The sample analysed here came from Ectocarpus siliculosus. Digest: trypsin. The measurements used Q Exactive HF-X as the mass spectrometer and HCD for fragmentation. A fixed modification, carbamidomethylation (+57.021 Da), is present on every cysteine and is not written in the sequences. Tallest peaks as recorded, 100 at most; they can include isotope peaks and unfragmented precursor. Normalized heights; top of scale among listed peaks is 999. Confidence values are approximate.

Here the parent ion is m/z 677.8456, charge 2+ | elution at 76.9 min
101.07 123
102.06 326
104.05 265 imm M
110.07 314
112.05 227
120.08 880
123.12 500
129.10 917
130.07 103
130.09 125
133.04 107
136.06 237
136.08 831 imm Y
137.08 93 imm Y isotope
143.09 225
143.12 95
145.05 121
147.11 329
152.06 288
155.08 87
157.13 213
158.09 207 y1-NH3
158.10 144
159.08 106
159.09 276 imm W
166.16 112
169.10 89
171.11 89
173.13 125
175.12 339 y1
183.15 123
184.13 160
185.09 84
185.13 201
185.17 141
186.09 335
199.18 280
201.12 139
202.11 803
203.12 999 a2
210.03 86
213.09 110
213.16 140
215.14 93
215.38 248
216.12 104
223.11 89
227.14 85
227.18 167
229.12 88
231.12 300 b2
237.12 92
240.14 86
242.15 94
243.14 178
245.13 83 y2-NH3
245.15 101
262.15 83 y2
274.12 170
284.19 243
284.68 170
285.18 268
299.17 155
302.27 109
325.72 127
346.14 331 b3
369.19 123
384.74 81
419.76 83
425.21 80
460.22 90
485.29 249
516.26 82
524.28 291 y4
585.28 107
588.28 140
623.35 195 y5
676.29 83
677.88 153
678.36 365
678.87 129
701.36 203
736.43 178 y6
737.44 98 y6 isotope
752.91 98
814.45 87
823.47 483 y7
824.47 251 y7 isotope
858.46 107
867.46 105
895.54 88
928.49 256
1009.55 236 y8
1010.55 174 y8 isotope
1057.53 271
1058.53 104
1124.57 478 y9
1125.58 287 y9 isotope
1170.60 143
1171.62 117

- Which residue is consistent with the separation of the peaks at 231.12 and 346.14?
  gap=115.02; residue=aspartate (D); residue mass=115.03

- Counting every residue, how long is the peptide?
  Its length is 11 residues.

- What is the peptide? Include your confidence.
  1. MVDWSLVYVSR (99%)

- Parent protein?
  Uncharacterized protein (Esi_0174_0005, D8LGL1), residues 330 to 340.

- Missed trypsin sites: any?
  No missed sites.